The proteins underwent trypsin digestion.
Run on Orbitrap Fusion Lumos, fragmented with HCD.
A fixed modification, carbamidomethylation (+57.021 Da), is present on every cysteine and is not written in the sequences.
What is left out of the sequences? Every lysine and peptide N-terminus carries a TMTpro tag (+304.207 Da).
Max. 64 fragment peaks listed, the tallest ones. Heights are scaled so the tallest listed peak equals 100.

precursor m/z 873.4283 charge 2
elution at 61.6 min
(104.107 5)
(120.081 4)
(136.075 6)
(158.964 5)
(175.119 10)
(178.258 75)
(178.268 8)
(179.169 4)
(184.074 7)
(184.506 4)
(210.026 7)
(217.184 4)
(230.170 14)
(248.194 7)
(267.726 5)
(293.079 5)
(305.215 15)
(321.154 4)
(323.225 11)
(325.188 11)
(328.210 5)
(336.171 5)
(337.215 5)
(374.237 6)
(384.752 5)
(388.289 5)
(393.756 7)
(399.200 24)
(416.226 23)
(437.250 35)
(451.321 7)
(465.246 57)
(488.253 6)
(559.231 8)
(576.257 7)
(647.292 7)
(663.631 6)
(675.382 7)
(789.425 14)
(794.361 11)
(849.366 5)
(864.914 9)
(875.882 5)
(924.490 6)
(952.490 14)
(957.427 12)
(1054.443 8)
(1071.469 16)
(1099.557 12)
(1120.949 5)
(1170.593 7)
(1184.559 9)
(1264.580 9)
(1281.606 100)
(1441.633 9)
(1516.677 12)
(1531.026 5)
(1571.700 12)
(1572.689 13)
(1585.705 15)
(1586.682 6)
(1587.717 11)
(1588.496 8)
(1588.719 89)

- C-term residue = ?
  R, that is, arginine.

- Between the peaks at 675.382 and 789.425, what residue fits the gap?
  Gap 114.043: asparagine (N), residue mass 114.043.

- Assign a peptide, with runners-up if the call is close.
  CPLNYFACPSGR [very strong]

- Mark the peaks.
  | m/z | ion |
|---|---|
| 1281.606 | y11+ |
| 465.246 | b1+ |
| 437.250 | a1+ |
| 399.200 | y4-NH3+ |
| 416.226 | y4+ |
| 1071.469 | y9+ |
| 305.215 | tag ion |
| 789.425 | b4+ |
| 952.490 | b5+ |
| 957.427 | y8+ |
| 1099.557 | b6+ |
| 794.361 | y7+ |
| 325.188 | internal PLN |
| 175.119 | y1+ |
| 1184.559 | y10+ |
| 864.914 | precursor-NH3++ |
| 1264.580 | y11-NH3+ |
| 559.231 | y5-NH3+ |
| 1054.443 | y9-NH3+ |
| 1170.593 | b7+ |
| 576.257 | y5+ |
| 675.382 | b3+ |
| 647.292 | y6+ |
| 136.075 | imm. Y |
| 924.490 | a5+ |
| 488.253 | internal PLNY |
| 120.081 | imm. F |

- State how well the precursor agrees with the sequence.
  Since the calculated m/z is 873.4248, the error works out to +4.0 ppm.

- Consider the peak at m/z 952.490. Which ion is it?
  Assignment for m/z 952.490: b5+, i.e. the first 5 residues (CPLNY), charge 1+.